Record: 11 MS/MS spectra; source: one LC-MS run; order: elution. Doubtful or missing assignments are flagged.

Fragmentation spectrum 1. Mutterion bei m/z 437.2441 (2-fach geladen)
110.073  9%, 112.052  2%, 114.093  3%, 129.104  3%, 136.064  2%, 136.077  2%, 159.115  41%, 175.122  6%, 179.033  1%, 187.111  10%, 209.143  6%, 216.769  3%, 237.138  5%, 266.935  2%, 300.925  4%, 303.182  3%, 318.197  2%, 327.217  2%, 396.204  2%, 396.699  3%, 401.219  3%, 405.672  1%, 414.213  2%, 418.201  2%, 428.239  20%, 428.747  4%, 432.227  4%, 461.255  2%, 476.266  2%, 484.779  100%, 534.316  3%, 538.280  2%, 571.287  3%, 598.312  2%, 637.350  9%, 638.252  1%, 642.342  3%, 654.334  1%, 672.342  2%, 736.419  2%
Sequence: HVVHPER (80%); anything else (20%)
Measured neutral mass: 872.474 Da
Matched peaks:
428.239,parent-H2O^2
637.350,y5
110.073,Imm-H
209.143,a2
175.122,y1
237.138,b2
401.219,y3
736.419,y6
538.280,y4
318.197,b3-H2O

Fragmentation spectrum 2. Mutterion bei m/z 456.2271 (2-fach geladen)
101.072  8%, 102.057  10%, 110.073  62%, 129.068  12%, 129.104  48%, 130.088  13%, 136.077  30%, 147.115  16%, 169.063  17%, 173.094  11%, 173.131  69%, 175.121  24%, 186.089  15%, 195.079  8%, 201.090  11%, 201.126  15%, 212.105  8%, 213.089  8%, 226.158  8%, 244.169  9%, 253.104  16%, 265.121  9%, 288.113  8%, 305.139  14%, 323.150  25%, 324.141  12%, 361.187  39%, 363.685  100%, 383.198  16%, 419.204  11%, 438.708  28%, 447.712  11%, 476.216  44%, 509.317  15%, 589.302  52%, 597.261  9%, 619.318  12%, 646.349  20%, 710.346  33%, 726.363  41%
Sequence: GQHIDGER (99%)
Organism: Carnobacterium maltaromaticum | Measured neutral mass: 910.440 Da
Matched peaks:
363.685,y6^2
110.073,Imm-H
589.302,y5
476.216,y4
726.363,y6
361.187,y3
323.150,b3
175.121,y1
169.063,b2-NH3
186.089,b2
305.139,b3-H2O
447.712,parent-NH3^2
419.204,b4-NH3
102.057,Imm-E
101.072,Imm-Q

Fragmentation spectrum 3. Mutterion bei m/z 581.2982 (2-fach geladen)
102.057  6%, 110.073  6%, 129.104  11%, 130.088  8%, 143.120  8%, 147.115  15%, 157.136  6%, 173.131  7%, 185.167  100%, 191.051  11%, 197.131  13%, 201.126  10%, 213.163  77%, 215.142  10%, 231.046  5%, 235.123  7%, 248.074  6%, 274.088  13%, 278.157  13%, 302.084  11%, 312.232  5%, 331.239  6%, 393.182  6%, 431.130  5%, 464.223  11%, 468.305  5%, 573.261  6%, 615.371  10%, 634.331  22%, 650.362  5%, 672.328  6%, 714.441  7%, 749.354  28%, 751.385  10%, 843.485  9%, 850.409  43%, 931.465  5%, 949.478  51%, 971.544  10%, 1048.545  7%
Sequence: [+43.0058]-M[+15.9949]GAEVFHALK (40%); anything else (60%)
Measured neutral mass: 1160.582 Da
Matched peaks:
147.115,y1
191.051,b1
129.104,y1-H2O
615.371,y5
971.544,y9
843.485,y7
130.088,y1-NH3
714.441,y6
110.073,Imm-H
102.057,Imm-E
248.074,b2
331.239,y3
468.305,y4

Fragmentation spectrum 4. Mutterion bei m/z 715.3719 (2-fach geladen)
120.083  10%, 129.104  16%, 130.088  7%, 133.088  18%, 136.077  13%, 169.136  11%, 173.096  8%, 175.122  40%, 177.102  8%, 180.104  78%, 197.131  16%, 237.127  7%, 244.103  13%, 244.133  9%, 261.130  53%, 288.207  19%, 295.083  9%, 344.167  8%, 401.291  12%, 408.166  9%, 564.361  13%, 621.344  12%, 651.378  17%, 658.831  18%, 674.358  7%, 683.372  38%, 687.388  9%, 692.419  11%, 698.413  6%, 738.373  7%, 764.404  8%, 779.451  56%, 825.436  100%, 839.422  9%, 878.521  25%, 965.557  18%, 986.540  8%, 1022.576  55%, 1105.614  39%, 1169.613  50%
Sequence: LMM[+31.9898]GSVSQYIIR (80%); LM[+31.9898]MGSVSQYIIR (5%)
Too few site-determining ions to place the modification firmly.
Measured neutral mass: 1428.729 Da
Matched peaks for the leading candidate:
779.451,y6
1022.576,y9
175.122,y1
878.521,y7
288.207,y2
658.831,y11^2
965.557,y8
136.077,Imm-Y
564.361,y4
401.291,y3
692.419,y5
408.166,b3
244.133,int(GSV)

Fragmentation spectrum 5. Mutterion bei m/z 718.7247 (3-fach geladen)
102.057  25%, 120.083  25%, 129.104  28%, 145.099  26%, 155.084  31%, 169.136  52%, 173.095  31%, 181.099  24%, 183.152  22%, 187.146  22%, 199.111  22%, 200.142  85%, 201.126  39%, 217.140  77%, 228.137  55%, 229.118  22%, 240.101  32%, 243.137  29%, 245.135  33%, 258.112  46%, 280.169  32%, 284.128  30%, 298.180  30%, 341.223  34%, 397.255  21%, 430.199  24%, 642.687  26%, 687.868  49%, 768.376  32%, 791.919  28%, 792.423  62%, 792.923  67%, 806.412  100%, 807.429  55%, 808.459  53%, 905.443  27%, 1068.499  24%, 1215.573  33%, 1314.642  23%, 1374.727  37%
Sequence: unassigned
Measured neutral mass: 2153.152 Da

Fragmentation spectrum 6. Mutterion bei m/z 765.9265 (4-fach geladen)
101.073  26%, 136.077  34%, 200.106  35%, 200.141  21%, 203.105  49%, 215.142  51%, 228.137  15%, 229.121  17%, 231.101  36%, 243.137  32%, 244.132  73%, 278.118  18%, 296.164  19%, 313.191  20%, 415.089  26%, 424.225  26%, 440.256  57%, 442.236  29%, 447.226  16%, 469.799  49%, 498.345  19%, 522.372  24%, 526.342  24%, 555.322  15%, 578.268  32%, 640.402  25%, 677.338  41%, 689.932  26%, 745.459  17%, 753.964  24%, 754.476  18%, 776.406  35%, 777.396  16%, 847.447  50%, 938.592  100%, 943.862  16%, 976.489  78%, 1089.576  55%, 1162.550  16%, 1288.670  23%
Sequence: TEQEEFREIYNIQVVEIPTNKPIIR at M+2 (85%); anything else (15%)
Measured neutral mass: 3059.677 Da (M+2 peak)
Matched peaks:
938.592,y8
469.799,y8^2
203.105,a2
231.101,b2
136.077,Imm-Y
689.932,y12^2
101.073,Imm-Q
640.402,y11^2
526.342,y9^2
753.964,y13^2
498.345,y4
745.459,y13-NH3^2
1162.550,b9

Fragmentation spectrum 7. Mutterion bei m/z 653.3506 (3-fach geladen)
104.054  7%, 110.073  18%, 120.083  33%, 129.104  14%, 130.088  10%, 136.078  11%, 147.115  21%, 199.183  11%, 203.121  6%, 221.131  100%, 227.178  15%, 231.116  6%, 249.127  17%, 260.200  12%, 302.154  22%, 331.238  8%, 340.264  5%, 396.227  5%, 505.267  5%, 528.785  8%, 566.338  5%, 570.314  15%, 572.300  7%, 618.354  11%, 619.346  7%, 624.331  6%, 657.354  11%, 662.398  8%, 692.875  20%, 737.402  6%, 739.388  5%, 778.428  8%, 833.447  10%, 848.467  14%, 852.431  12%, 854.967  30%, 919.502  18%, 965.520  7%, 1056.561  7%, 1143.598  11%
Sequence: DSEKLTAYFNGLLEGATK at M+1 (55%); DSEKLTAYFN[+0.9840]GLLEGATK (5%); anything else (40%)
Either deamidation, or the instrument picked a heavier isotope.
Measured neutral mass: 1957.030 Da (M+1 peak)
Matched peaks for the leading candidate:
120.083,Imm-F
147.115,y1
618.354,y6
136.078,Imm-Y
130.088,y1-NH3
505.267,y5

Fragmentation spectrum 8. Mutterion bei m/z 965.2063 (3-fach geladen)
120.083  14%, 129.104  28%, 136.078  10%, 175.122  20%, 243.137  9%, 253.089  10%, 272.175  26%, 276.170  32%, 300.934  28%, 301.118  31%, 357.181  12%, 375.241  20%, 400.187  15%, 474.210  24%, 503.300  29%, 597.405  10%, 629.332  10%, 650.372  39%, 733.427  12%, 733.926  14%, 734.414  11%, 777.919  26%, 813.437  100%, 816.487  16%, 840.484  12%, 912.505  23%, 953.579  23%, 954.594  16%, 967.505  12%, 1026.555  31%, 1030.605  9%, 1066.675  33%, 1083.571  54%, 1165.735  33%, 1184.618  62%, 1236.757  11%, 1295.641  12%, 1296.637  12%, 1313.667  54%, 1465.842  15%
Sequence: LKELLNELLVANDIETGNVYFQVTR at M+2 (98%)
Organism: Carnobacterium maltaromaticum | Measured neutral mass: 2892.597 Da (M+2 peak)
Matched peaks:
813.437,y6
1184.618,y10
1313.667,y11
1083.571,y9
650.372,y5
1165.735,b10
1066.675,b9
276.170,y2
301.118,int(AND)
1026.555,y8
503.300,y4
912.505,y7
953.579,b8
175.122,y1
375.241,y3
400.187,int(VAND)
1465.842,b13
733.926,b13^2 13C
120.083,Imm-F
733.427,b13^2
1296.637,y11-NH3
357.181,int(LNE)
597.405,b5
136.078,Imm-Y
243.137,int(EL)

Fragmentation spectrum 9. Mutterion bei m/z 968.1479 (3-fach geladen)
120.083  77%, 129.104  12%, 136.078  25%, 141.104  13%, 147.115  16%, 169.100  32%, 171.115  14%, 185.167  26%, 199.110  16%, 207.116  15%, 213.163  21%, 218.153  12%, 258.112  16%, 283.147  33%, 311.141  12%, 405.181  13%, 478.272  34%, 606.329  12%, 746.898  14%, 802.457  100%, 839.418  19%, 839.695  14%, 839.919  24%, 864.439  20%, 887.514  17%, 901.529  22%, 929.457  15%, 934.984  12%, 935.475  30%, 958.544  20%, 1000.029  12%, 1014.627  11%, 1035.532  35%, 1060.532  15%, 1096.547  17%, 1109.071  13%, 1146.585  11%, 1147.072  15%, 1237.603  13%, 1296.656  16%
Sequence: FYPAMTASEIIGYAAEFHQIQDAEAK at M+1 (45%); anything else (55%)
Measured neutral mass: 2901.422 Da (M+1 peak)
Matched peaks:
120.083,Imm-F
283.147,a2
136.078,Imm-Y
147.115,y1
1060.532,y19^2
311.141,b2
218.153,y2

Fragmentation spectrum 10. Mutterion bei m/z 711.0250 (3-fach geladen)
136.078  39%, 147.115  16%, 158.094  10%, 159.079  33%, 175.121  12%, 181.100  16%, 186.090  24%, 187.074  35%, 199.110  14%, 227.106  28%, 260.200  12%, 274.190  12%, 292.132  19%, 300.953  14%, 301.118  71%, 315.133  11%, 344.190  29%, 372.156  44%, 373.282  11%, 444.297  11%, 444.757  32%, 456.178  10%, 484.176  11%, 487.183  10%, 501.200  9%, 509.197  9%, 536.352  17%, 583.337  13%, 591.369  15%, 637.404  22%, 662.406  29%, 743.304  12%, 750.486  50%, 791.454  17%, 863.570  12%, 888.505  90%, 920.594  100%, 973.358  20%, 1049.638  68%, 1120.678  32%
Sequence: YQAGETLDDLLPEAFAVVR + an aluminium ion in place of three protons (+23.958 Da) (site open) (40%); anything else (60%)
Measured neutral mass: 2130.053 Da
Matched peaks:
888.505,y8
136.078,Imm-Y
444.757,y8^2
662.406,y6
292.132,b2
791.454,y7
591.369,y5
175.121,y1
274.190,y2
444.297,y4
158.094,y1-NH3

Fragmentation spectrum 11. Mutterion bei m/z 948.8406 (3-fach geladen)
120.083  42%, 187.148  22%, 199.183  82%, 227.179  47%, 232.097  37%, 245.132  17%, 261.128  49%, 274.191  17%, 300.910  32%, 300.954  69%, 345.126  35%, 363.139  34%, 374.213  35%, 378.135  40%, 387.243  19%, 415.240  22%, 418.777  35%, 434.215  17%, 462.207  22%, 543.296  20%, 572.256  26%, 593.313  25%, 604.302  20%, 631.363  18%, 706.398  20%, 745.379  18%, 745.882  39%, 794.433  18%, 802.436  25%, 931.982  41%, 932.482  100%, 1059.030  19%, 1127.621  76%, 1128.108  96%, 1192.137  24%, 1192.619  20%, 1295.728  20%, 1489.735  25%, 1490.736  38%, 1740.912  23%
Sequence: SGSMVGAPFGIVGSETAFQLLYTHFVK at M+1 (90%)
Organism: Carnobacterium maltaromaticum | Measured neutral mass: 2843.500 Da (M+1 peak)
Matched peaks:
1127.621,y20^2
120.083,Imm-F
232.097,b3
345.126,b4-H2O
363.139,b4
572.256,b7-H2O
1740.912,y15
415.240,int(PFGI)
462.207,b5
1295.728,y10
794.433,y6
631.363,y5
434.215,a5

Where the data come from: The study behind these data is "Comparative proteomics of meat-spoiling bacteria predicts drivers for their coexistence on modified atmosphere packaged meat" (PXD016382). Sample conditions: material: bacterial cells; medium: meat simulation medium; time: exponential growth phase. Proteins were proteolysed with trypsin. The fragmentation method was HCD, and the measurements were made on Q Exactive HF-X.